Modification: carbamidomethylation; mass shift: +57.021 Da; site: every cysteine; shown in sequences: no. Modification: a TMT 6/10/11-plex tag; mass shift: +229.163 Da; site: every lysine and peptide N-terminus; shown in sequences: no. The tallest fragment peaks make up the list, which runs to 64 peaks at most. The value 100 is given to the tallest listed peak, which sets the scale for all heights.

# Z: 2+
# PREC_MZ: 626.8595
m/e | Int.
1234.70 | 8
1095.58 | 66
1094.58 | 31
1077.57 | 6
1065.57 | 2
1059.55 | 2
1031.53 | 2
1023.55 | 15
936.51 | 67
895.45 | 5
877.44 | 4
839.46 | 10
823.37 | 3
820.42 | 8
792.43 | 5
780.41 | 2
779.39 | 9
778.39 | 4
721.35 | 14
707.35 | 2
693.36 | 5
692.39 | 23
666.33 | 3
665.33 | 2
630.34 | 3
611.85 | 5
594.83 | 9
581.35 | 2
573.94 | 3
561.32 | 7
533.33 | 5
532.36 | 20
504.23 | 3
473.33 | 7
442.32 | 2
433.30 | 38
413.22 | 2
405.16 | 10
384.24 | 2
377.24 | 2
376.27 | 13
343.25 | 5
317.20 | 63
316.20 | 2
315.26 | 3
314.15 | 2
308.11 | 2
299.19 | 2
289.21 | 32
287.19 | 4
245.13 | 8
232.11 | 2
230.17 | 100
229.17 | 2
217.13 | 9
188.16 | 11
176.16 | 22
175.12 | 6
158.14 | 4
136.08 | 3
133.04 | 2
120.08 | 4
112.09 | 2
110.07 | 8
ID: SPFCVGK (very high, 99%)
Theoretical neutral mass: 1251.7051 Da; Precursor error: -0.5 ppm; Explained intensity: 62%; Organism: Nematostella vectensis; Stretches of unproven order: none
Peak identities: 120.08 imm. F | 133.04 imm. C(cam) | 217.13 internal PF-CO | 230.17 cleaved tag | 245.13 internal PF | 289.21 a(1) | 308.11 internal FC | 317.20 b(1) | 376.27 y(1) | 405.16 internal PFC | 433.30 y(2) | 504.23 internal PFCV | 532.36 y(3) | 533.33 a(3) | 561.32 b(3) | 692.39 y(4) | 693.36 a(4) | 721.35 b(4) | 792.43 a(5) | 820.42 b(5) | 839.46 y(5) | 877.44 b(6) | 936.51 y(6)

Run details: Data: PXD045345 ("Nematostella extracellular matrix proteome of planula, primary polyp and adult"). The sample analysed here came from Nematostella vectensis. The sample: material: decellularized mesoglea (extracellular matrix). Enzyme: trypsin. Run on Q Exactive.